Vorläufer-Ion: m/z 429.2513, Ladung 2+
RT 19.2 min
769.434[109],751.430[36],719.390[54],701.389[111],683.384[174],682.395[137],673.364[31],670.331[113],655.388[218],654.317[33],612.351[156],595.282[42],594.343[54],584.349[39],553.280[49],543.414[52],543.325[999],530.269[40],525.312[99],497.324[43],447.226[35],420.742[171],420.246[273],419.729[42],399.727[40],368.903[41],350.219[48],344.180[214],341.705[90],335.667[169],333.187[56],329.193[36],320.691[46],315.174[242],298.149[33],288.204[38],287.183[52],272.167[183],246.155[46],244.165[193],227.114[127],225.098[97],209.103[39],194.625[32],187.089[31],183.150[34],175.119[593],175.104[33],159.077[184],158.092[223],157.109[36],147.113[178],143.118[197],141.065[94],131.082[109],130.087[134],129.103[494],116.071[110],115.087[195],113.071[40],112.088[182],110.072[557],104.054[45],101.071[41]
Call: ASRPLSAR
Reliability: 0.98
Not ruled out: none found
Elemental formula: C35H64N14O11 | Calculated mass: 856.4879 Da | Share of listed intensity explained: 54% | Bond coverage: 5 of 7 | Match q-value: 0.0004 | Protein's organism: Homo sapiens | Observed mass: 856.488 Da | Order taken from the database: A1-S2, P4-L5
Peak labels:
R-NH3 immonium	112.088
a2	131.082
b2-H2O	141.065
y1-H2O	157.109
y1-NH3	158.092
b2	159.077
y1	175.119
y2	246.155
y5++	272.167
a3	287.183
b3-NH3	298.149
b3	315.174
y3	333.187
y6-NH3++	341.705
y6++	350.219
p-H2O++	420.246
p-NH3++	420.742
b5	525.312
y5	543.325
a6	584.349
b6-H2O	594.343
b6	612.351
a7	655.388
y6-NH3	682.395
b7	683.384
y7-NH3	769.434

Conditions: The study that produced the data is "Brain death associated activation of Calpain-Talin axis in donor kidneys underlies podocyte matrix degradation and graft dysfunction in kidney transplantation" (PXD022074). organism=Homo sapiens. Sample conditions: run type: fraction series; material: kidney cortex biopsy, pooled; fraction: gel slice 06. The sample was digested using trypsin. Which instrument? Q Exactive HF.